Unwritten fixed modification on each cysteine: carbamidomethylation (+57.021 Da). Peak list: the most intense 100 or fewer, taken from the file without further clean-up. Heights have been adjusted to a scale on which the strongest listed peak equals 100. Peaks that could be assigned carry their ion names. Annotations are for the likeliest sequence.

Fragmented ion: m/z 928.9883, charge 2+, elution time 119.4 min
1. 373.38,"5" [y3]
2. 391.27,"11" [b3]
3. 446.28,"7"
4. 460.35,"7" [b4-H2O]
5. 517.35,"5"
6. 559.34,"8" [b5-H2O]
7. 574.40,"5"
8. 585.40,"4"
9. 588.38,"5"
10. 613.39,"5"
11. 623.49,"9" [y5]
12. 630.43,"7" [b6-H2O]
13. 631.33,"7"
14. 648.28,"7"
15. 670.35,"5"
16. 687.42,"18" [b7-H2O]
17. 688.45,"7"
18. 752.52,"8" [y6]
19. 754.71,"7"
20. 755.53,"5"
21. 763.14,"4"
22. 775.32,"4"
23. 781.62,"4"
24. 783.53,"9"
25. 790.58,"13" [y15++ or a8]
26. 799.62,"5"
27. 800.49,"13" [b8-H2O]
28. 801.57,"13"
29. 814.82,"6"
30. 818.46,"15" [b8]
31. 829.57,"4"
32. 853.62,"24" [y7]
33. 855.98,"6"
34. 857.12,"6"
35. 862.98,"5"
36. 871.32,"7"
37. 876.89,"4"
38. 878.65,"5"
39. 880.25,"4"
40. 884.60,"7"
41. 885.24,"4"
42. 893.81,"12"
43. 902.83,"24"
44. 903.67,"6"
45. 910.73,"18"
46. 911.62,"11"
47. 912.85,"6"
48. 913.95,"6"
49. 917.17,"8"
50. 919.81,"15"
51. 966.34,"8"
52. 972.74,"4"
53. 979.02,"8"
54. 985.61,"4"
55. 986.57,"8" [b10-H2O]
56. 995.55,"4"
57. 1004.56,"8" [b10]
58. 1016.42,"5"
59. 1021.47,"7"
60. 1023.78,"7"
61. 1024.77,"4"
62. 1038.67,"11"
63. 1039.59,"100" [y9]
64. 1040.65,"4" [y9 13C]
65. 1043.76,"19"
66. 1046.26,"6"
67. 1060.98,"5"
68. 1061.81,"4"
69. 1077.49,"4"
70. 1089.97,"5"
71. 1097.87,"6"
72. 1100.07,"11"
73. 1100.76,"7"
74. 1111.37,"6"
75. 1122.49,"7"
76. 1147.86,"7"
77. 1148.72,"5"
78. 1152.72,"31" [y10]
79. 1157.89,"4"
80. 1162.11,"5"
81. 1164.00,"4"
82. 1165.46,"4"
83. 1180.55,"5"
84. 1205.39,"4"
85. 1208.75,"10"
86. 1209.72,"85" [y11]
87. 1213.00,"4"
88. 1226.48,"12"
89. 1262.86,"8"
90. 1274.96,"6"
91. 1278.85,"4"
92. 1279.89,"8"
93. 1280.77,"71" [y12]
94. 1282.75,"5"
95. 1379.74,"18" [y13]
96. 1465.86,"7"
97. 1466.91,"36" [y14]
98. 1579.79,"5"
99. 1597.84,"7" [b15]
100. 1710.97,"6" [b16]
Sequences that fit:
1. NYLSVAGLN(deam)ATESYLLK (98%)
PTMs: deamidation on N9; Elemental formula: C84H133N19O28; Calculated monoisotopic mass: 1855.9567 Da; Intensity explained: 50%; Cleavages seen: 12 of 16; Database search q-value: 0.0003; Precursor neutral mass: 1855.962 Da; Order not shown by the fragments: N1-L3, N9-A10, S13-Y14

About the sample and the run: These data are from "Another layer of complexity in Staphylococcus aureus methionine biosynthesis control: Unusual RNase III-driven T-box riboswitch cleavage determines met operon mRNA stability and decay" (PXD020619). Source organism: Staphylococcus aureus subsp. aureus str. Newman. Peptides were generated by digestion with trypsin. The method of fragmentation was CID. Fragments were measured at unit resolution, so match them within 0.5 m/z.